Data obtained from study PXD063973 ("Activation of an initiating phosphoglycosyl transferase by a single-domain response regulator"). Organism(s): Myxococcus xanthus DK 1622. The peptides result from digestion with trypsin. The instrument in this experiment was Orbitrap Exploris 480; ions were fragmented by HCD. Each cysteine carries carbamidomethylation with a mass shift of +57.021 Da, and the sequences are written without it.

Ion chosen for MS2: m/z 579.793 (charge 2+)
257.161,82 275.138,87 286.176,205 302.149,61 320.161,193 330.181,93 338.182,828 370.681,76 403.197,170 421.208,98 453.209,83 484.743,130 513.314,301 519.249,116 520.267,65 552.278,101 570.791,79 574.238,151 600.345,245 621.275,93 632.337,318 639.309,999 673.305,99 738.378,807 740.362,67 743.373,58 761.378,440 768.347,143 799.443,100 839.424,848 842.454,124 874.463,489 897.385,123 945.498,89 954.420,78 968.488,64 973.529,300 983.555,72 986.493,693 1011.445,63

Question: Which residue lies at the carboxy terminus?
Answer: Arginine, i.e. R.

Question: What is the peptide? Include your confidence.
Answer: TAFTVSVDYR [99%]

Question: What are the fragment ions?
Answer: y2 (338.18), y3 (453.21), y4 (552.28), y5 (639.31), y6 (738.38), y7 (839.42), y8 (986.49), b3 (320.16), b4 (421.21), y8-H2O (968.49), y8-H2O^2 (484.74), b3-H2O (302.15), b4-H2O (403.20), precursor-H2O^2 (570.79), int(VSV) (286.18)

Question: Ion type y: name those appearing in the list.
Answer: y2, y3, y4, y5, y6, y7 and y8.